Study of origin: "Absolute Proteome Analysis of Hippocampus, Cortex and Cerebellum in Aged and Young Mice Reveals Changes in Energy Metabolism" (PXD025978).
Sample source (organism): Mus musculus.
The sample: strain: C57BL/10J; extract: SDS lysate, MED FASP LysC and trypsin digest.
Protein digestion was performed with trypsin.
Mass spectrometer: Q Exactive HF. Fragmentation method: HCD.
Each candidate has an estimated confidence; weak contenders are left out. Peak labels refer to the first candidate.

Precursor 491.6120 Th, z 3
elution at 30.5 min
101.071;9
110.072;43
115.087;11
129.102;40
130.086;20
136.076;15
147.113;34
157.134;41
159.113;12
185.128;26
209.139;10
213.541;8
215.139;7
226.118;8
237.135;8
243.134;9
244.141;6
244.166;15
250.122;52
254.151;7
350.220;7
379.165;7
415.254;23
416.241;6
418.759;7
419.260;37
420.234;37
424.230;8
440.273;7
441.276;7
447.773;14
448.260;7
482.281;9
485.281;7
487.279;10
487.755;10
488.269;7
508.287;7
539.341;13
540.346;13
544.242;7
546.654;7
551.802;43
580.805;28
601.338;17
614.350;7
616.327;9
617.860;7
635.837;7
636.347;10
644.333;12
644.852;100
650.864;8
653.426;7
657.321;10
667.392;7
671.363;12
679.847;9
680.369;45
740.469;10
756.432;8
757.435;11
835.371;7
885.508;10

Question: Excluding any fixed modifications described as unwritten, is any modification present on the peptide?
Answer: None.

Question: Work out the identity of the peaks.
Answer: 147.11 [y1 +K], 415.25 [y7^2], 508.29 [y9^2 +AD], 551.80 [y10^2 +S], 601.34 [y11^2 +V], 644.85 [y12^2 +S], 680.37 [y13^2 +A], 185.13 [b2 +LA], 129.10 [y1-18], 130.09 [y1-17], 671.36 [y13-18^2], 254.15 [b3-18], 157.13 [a2], 244.17 [a3]

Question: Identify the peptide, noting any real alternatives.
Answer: {"LASVSADAEVARRK": "99%"}

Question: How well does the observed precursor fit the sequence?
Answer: Since the calculated m/z is 491.6108, the error works out to +2.4 ppm.

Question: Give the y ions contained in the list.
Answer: y1, y7, y9, y10, y11, y12 and y13.

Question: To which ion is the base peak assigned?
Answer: The signal at m/z 644.852 corresponds to y12^2, namely the last 12 residues (SVSADAEVARRK), charge 2+.